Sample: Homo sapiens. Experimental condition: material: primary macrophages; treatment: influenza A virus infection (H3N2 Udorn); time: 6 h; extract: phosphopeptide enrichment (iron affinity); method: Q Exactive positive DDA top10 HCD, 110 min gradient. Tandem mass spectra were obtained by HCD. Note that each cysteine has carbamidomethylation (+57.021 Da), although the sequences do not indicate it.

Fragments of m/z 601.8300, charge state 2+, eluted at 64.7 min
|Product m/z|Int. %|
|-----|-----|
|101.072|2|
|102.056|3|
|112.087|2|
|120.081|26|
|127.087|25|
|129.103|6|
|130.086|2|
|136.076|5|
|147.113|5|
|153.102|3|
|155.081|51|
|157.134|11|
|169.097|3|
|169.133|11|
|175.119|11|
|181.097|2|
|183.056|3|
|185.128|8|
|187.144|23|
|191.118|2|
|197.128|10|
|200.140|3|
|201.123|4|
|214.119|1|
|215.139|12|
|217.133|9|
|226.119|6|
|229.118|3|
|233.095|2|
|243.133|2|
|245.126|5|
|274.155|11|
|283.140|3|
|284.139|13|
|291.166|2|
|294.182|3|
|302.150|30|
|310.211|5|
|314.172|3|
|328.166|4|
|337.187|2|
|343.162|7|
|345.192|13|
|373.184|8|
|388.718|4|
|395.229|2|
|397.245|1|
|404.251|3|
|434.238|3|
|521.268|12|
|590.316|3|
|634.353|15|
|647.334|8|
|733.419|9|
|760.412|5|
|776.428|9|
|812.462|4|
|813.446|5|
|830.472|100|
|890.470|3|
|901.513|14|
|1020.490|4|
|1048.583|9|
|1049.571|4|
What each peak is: 175.119 is y1+ +R, 434.238 is y4+ +ATS, 521.268 is y5+ +S, 634.353 is y6+ +L, 733.419 is y7+ +V, 830.472 is y8+ +P, 901.513 is y9+ +A, 1048.583 is y10+ +F, 155.081 is b2+ +GP, 302.150 is b3+ +F, 373.184 is b4+ +A, 245.126 is y2-NH3+, 345.192 is y3-H2O+, 812.462 is y8-H2O+, 813.446 is y8-NH3+, 284.139 is b3-H2O+, 127.087 is a2+, 274.155 is a3+, 169.097 is int(AP), 169.133 is int(PV-CO), 197.128 is int(PV), 201.123 is int(LS), 310.211 is int(PVL), 397.245 is int(PVLS), 112.087 is imm R-NH3, 120.081 is imm F
Potential peptides:
#1 GPFAPVLSATSR (99%)
Molecular formula: C54H87N15O16
Precursor mass error: -0.1 ppm
Explained intensity: 69%
Cleavages seen: 8 of 11
Neutral mass: 1201.645 Da
Residues whose order the peaks leave open: G1-P2, A9-S11